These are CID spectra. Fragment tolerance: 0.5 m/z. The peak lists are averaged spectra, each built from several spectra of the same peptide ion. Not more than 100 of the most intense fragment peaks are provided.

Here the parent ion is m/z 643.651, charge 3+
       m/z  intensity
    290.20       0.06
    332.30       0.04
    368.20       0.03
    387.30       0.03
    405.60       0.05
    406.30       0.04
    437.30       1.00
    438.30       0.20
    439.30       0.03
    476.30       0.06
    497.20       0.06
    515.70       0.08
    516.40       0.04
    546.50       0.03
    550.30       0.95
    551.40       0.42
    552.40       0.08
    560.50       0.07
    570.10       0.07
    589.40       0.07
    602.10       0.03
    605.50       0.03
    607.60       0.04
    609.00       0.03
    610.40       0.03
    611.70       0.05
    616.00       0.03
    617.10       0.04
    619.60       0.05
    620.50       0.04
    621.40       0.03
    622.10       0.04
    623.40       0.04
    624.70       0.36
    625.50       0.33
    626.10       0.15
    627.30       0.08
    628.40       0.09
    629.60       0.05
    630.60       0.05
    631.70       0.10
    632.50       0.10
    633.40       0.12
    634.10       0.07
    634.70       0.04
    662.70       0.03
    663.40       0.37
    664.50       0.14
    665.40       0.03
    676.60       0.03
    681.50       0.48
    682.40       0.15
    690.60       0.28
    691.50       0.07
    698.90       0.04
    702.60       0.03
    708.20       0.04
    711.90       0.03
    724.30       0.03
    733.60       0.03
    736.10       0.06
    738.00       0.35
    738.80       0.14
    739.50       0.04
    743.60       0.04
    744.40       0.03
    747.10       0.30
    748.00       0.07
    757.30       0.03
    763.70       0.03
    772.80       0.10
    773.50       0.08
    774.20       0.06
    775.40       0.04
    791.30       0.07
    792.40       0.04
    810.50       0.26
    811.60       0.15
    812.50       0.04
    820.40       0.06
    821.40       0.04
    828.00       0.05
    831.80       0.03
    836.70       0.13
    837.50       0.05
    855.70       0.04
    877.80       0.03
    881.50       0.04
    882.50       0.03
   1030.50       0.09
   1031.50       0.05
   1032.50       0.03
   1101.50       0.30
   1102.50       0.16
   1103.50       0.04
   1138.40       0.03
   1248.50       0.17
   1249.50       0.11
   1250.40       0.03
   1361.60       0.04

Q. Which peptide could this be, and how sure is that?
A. EQQEEFKEAFLLFDR
Confidence: confident
Lower-ranked matches: none

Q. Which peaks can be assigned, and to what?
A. 290.20 y2+, 368.20 b3-H2O+, 437.30 y3+, 438.30 y3+ isotope, 550.30 y4+, 551.40 y4+ isotope, 663.40 y5+, 664.50 y5+ isotope, 681.50 b11-H2O++, 690.60 b11++, 738.00 b12-H2O++, 747.10 b12++, 772.80 y12++, 791.30 b6+, 810.50 y6+, 811.60 y6+ isotope, 836.70 y13++, 881.50 y7+, 1030.50 b8-H2O+, 1031.50 b8-H2O+ isotope, 1101.50 b9-H2O+, 1102.50 b9-H2O+ isotope, 1248.50 b10-H2O+, 1249.50 b10-H2O+ isotope

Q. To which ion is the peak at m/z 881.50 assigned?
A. That's y7+ at m/z 881.50, in other words the last 7 residues (AFLLFDR), charge 1+.

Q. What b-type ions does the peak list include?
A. b6, b11 and b12.

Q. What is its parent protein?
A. Myosin light chain 1/3, skeletal muscle isoform (Myl1, P02600), residues 45 to 59.